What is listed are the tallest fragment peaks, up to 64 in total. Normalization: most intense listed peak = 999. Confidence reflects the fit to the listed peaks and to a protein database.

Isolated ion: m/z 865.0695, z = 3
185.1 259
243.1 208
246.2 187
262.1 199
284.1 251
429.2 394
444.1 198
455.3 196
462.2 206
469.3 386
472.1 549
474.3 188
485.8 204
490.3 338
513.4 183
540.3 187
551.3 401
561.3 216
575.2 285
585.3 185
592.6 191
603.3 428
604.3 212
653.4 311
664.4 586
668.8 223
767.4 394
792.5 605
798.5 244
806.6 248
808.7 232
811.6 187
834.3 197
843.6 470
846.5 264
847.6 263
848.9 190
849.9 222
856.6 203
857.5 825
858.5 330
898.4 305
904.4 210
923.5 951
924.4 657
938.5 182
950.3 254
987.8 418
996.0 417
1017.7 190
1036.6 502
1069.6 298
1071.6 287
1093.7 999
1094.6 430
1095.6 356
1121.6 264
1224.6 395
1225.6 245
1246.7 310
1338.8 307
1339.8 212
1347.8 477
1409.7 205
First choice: EMNDIPIEELANMGIMQLDSSSR (0.99)
Modifications: none
Molecular formula: C106H177N29O40S3
Theoretical neutral mass: 2592.1870 Da
Matched intensity: 43%
Protein's organism: Ruminiclostridium cellulolyticum
Observed mass: 2592.187 Da
Order not fixed by the main ion series: E1-D4, P6-E9, D19-S21, S22-R23
Interpreted peaks:
mz,ion
1093.7,y(10)
923.5,y(8)
924.4,y(8) isotope
792.5,y(7)
664.4,y(6)
1036.6,y(9)
1094.6,y(10) isotope
603.3,b(5)
996.0,y(18) 2+
551.3,y(5)
1224.6,y(11)
490.3,b(4)
1338.8,y(12)
1071.6,b(9)
1225.6,y(11) isotope
604.3,b(5) isotope
1339.8,y(12) isotope
243.1,b(2)-H2O
462.2,a(4) or y(8) 2+
1409.7,y(13)
262.1,y(2)
585.3,b(5)-H2O

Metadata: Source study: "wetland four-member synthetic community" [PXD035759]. The sample: organism: Ruminiclostridium cellulolyticum + Desulfovibrio vulgaris + Methanospirillum hungatei + Methanosaeta concilii; strain: H10 + Hildenborough + JF-1 + GP6; material: cells (quad-culture cell pellet); medium: modified VM medium with 10 g/L cellulose. Digestion protease: trypsin. Which instrument and fragmentation? LTQ Orbitrap Elite and HCD. Fragment masses are of low resolution, good to about 0.5 m/z.